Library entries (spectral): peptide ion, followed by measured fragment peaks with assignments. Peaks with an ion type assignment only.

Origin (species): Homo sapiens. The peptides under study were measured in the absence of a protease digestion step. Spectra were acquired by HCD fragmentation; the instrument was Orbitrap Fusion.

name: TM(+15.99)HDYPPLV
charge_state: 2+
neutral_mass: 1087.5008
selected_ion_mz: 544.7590
mzs: [86.10, 110.07, 118.09, 136.08, 183.15, 211.14, 231.17, 253.09, 308.20, 322.15, 328.22, 372.14, 381.15, 386.15, 400.13, 416.16, 420.67, 425.28, 429.68, 437.18, 483.17, 486.22, 501.18, 535.75, 536.26, 563.19, 600.24, 636.24, 646.23, 664.24, 697.29, 733.30, 743.28, 761.29, 971.43, 972.43]
intensities: [348, 269, 404, 721, 210, 153, 73, 269, 52, 48, 299, 92, 712, 55, 47, 86, 69, 578, 822, 106, 73, 929, 430, 104, 132, 61, 110, 191, 103, 1000, 80, 63, 63, 433, 267, 270]
assignment: ["imm(L/I)", "imm(H)", "y1", "imm(Y)", "int. PL-CO", "int. PL", "y2", "int. HD", "int. PPL", "b3-CH4SO", "y3", "b6-H2O²⁺", "b6²⁺", "b3", "int. M(+15.99)HD", "int. HDY", "b7-H2O²⁺", "y4", "b7²⁺", "b4-CH4SO", "b4-H2O", "b8²⁺", "b4", "p-H2O²⁺", "p-H2O²⁺ 13C", "int. M(+15.99)HDY", "b5-CH4SO", "a5", "b5-H2O", "b5", "b6-CH4SO", "a6", "b6-H2O", "b6", "b8", "b8 13C"]
Estimated probability: 0.99